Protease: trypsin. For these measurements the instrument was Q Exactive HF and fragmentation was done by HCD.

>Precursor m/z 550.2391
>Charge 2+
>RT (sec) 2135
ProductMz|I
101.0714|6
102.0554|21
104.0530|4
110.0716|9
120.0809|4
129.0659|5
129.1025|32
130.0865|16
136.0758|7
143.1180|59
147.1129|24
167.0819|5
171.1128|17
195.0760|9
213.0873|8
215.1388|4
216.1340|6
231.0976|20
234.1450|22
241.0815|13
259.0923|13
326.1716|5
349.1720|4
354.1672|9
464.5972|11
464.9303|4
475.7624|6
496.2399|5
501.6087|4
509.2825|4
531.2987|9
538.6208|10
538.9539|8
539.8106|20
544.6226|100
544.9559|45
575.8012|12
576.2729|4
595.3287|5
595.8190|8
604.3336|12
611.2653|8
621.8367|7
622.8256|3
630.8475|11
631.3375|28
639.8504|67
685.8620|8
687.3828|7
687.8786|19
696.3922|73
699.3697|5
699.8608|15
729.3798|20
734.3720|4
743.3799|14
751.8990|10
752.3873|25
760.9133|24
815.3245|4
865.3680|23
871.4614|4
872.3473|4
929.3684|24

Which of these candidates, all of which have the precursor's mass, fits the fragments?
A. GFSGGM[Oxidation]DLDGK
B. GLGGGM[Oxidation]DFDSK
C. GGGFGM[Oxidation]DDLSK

The answer is B. Counting the matched b and y ions gives 1 for A, 9 for B and 2 for C.

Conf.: 0.99
Interpreted peaks: 104.05 is imm. M; 120.08 is imm. F; 129.10 is y1-H2O; 130.09 is y1-NH3; 143.12 is a2; 147.11 is y1; 171.11 is b2; 216.13 is y2-H2O; 234.15 is y2; 349.17 is y3; 496.24 is y4; 611.27 is y5; 815.32 is y7; 865.37 is y9-CH4SO; 872.35 is y8; 929.37 is y9